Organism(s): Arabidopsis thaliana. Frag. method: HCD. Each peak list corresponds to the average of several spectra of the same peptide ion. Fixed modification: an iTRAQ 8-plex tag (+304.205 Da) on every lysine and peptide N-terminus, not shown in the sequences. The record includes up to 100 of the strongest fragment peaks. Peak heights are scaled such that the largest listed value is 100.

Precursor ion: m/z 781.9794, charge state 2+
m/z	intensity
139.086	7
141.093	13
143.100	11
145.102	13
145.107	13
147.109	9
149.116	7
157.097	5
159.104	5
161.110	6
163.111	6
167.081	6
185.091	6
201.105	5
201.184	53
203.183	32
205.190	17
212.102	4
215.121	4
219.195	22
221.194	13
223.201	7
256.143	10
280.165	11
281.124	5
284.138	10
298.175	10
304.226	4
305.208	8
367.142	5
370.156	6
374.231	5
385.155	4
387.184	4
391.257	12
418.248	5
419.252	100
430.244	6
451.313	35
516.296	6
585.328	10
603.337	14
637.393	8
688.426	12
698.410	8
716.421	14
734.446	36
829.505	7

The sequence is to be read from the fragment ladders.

The neutral mass of the precursor (m/z 781.9794, 2+) is 1561.944 Da.

y ions: C-terminus first, starting mass water plus a proton (19.018):
y1 451.313: +432.295 = K(+304.21)
y2 637.393: +186.080 = W
y3 734.446: +97.053 = P
Delta (MH+ - last y): 828.51 = an unresolved gap

From a start of one proton (1.007), the b ions read from the N-terminal end:
b1 419.252: +418.245 = N with the terminal +304.21
b3 603.337: +184.085 = possibly P + S (order not shown)
b4 716.421: +113.084 = L/I
b5 829.505: +113.084 = L/I
The gap from the last b ion to the whole peptide (MH+, less water) is 715.44, which corresponds to an unresolved gap

Sequence with mass gaps: N(184.085 Da)LLPWK. Read L as L or I.

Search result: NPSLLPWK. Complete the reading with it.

PS accounts for the 184.085 gap (calc. 184.085).
Whole peptide: calculated 1561.944 Da, measured 1561.944.

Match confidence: confident, 99%
Peak identities: 451.31 y1 | 637.39 y2 | 734.45 y3 | 419.25 b1 | 603.34 b3 | 716.42 b4 | 829.51 b5 | 585.33 b3-H2O | 698.41 b4-H2O | 391.26 a1 | 688.43 a4 | 280.17 internal-PSL-H2O | 298.18 internal-PSL | 305.21 intact tag